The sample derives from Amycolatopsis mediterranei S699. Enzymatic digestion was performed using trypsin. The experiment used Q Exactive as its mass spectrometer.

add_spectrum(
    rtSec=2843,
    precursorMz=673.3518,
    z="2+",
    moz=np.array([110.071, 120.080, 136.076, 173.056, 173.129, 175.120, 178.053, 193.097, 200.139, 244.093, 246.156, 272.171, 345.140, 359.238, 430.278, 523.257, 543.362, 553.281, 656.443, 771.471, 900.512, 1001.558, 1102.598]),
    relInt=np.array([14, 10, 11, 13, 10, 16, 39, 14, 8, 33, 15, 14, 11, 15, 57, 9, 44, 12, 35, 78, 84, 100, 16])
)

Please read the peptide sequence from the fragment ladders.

Precursor m/z 673.3518, charge 2+, neutral mass 1344.689 Da.

Stepping through the y ions from the C-terminus, beginning from water plus a proton (19.018):
y1 175.120: +156.102 = R
y2 246.156: +71.036 = A
y3 359.238: +113.082 = L/I
y4 430.278: +71.040 = A
y5 543.362: +113.084 = L/I
y6 656.443: +113.081 = L/I
y7 771.471: +115.028 = D
y8 900.512: +129.041 = E
y9 1001.558: +101.046 = T
y10 1102.598: +101.040 = T
Whole peptide (MH+) minus the last y ion: 243.10 = tentatively D + Q, or E + N, or G + W, order unknown

Reading from the N-terminal end, the b series starts at a proton (1.007):
b2 173.056: +172.049 = tentatively D + G, order unknown
b3 244.093: +71.037 = A
b4 345.140: +101.047 = T

From these steps alone: [172.049]ATTEDLLALAR. Any L could be I.

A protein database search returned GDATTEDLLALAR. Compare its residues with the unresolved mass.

The gap of 172.049 is GD, calculated 172.048.
The peptide's calculated mass is 1344.689 Da.

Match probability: 0.99
Peak identities: 1001.558 -> y9; 900.512 -> y8; 771.471 -> y7; 430.278 -> y4; 543.362 -> y5; 656.443 -> y6; 244.093 -> b3; 1102.598 -> y10; 175.120 -> y1; 246.156 -> y2; 359.238 -> y3; 173.056 -> b2; 345.140 -> b4